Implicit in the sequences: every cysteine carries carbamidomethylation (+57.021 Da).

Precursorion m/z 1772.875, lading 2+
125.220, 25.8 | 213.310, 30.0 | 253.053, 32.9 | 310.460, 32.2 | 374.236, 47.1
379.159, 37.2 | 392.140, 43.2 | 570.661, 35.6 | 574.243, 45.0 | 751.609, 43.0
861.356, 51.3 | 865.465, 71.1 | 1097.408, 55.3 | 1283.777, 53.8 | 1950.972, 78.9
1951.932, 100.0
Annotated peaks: y(3)+ at 374.24; y(7)+ at 865.47; b(3)+ at 392.14; b(5)-H2O+ at 574.24; b(8)-H2O+ at 861.36; internal TNY at 379.16
Peptide call: FDEISAESITLSWNPPLYTGGCQITNYIVQK, 0.60
Precursor neutral mass: 3543.735 Da

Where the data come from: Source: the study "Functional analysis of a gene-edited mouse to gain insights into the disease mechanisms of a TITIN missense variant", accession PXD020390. Organism: Mus musculus. Sample conditions: material: heart. Protease used: trypsin. What were the spectra measured on? Q Exactive.